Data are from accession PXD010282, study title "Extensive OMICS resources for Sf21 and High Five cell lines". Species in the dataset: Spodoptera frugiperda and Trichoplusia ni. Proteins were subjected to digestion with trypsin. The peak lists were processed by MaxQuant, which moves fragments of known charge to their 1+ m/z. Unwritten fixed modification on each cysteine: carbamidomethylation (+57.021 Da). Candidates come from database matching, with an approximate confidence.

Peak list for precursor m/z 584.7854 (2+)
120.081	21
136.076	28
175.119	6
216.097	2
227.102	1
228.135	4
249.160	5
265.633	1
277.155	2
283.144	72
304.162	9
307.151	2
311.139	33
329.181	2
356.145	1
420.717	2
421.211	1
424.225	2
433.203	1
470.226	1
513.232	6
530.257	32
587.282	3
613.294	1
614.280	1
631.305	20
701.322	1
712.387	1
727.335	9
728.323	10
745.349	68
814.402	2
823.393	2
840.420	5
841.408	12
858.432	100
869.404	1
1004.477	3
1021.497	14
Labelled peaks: 175.119 -> y1 +R | 304.162 -> y2 +E | 433.203 -> y3 +E | 530.257 -> y4 +P | 265.633 -> y4++ | 631.305 -> y5 +T | 745.349 -> y6 +N | 858.432 -> y7 +L | 1021.497 -> y8 +Y | 311.139 -> b2 +FY | 424.225 -> b3 +L | 513.232 -> y4-NH3 | 613.294 -> y5-H2O | 614.280 -> y5-NH3 | 307.151 -> y5-H2O++ | 727.335 -> y6-H2O | 728.323 -> y6-NH3 | 840.420 -> y7-H2O | 841.408 -> y7-NH3 | 420.717 -> y7-H2O++ | 421.211 -> y7-NH3++ | 1004.477 -> y8-NH3 | 283.144 -> a2 | 216.097 -> int(NT) | 227.102 -> int(PE) | 228.135 -> int(LN) | 249.160 -> int(YL-CO) | 277.155 -> int(YL) | 329.181 -> int(LNT) | 356.145 -> int(PEE) | 120.081 -> immonium F | 136.076 -> immonium Y
Call: FYLNTPEER
Posterior probability: 99%
Mods: none
Chemical formula: C53H77N13O17
Mass error: +0.2 ppm
Share of listed intensity explained: 98%
Protein's organism: Trichoplusia ni